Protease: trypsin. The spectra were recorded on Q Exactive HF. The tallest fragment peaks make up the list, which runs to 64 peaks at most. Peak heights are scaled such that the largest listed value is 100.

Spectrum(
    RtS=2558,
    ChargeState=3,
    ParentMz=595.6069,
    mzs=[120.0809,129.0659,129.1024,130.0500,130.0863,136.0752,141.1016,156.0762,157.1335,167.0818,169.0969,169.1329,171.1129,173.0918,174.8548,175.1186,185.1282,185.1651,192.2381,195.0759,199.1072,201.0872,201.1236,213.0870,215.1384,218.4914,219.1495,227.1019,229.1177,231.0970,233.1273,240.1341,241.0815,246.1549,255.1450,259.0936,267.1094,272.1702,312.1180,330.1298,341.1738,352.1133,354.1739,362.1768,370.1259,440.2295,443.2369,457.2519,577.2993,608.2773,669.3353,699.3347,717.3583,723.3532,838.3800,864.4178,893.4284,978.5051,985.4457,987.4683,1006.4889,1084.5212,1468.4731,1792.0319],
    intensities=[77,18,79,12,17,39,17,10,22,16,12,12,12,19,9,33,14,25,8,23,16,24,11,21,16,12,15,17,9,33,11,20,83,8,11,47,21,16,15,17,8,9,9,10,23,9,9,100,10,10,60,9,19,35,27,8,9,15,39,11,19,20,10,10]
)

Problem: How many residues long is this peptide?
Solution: 15 residues.

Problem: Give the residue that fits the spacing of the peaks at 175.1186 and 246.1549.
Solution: For a gap of 71.0363, the match is alanine (A), with residue mass 71.0371.

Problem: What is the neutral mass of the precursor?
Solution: 1783.799 Da; that is (m/z − 1.00728) times 3.

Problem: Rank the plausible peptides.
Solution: EEEEAIVFDEHPNAR
Estimated confidence: near certain

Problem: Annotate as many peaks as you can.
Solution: 175.1186 -> y1, 246.1549 -> y2, 457.2519 -> y4, 723.3532 -> y6, 362.1768 -> y6(2+), 838.3800 -> y7, 985.4457 -> y8, 1084.5212 -> y9, 699.3347 -> y12(2+), 259.0936 -> b2, 440.2295 -> y4-17, 241.0815 -> b2-18, 370.1259 -> b3-18, 231.0970 -> a2, 157.1335 -> int AI-28, 173.0918 -> int EA-28, 185.1282 -> int AI, 201.0872 -> int EA, 267.1094 -> int EH, 312.1180 -> int EEA-18, 330.1298 -> int EEA, 120.0809 -> F immonium

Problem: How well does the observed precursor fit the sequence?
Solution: Since the calculated m/z is 595.6077, the error works out to -1.4 ppm.